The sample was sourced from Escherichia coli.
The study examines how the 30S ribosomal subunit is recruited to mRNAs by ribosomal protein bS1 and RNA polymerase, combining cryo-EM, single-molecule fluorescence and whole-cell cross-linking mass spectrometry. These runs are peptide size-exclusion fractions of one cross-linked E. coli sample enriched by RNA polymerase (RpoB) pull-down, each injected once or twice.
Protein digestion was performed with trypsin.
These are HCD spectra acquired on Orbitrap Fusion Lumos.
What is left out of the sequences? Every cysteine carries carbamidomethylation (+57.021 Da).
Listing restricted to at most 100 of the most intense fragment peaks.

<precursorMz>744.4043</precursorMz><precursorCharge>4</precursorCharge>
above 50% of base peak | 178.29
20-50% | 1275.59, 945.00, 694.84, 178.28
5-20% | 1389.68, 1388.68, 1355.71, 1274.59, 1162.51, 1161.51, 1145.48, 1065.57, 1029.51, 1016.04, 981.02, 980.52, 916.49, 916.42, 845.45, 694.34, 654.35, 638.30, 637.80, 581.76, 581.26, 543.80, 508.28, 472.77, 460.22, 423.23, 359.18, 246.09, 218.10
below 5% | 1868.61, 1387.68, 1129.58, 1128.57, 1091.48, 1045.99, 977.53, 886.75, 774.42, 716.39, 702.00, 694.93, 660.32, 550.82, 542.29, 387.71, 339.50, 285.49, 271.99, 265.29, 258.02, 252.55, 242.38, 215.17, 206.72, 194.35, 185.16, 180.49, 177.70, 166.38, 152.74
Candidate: FGVSAAAAVAVAAGPVE[+14.0157]AAEEKTEFDVILK
Match probability: 10%
Alternative assignments: FGVSAAAAVAVAAGPVEAAE[+14.0157]EKTEFDVILK (prob. 10%); FGVSAAAAVAVAAGPVEAAEE[+14.0157]KTEFDVILK (prob. 10%); FGVSAAAAVAVAAGPVEAAEEKTE[+14.0157]FDVILK (prob. 10%)
Observed mass: 2973.588 Da
Peak annotations under the best match: b9 774.42 | b10 845.45 | y16^2 916.49 | y17^2 945.00 | y18^2 980.52 | y18^2 13C 981.02 | y19^2 1016.04 | y20^2 1065.57